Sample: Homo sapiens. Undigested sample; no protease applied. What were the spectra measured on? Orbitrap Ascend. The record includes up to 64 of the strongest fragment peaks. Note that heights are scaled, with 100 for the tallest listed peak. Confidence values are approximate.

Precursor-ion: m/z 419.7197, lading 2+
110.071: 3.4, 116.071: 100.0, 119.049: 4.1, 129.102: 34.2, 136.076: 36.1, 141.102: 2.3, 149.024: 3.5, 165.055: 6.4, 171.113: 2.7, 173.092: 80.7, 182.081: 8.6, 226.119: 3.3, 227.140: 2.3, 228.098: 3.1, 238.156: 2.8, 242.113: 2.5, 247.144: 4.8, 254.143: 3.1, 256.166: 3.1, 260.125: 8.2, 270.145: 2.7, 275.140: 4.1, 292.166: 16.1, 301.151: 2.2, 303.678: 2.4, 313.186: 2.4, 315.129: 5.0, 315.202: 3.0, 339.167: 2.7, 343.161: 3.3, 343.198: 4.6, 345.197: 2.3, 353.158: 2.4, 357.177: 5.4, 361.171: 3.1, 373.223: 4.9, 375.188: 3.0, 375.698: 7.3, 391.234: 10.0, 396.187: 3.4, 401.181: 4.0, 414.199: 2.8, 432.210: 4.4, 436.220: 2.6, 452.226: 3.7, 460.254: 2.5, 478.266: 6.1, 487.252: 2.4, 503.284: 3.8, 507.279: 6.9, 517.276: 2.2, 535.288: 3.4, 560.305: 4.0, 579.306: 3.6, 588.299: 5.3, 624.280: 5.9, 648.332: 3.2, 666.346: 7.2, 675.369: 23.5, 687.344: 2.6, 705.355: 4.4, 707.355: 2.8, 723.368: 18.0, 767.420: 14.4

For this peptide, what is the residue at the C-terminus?
P, proline.

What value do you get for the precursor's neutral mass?
A neutral mass of 837.425 Da follows from (m/z − 1.00728) × 2.

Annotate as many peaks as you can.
{"116.071": "y1", "173.092": "y2", "260.125": "y3", "361.171": "y4", "675.369": "y7", "292.166": "b2", "391.234": "b3", "478.266": "b4", "666.346": "b6", "723.368": "b7", "242.113": "y3-H2O", "343.161": "y4-H2O", "275.140": "b2-NH3", "373.223": "b3-H2O", "460.254": "b4-H2O", "648.332": "b6-H2O", "705.355": "b7-H2O", "315.202": "internal KVS", "375.188": "internal VSTS", "136.076": "immonium Y"}

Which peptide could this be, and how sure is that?
YKVSTSGP (0.99)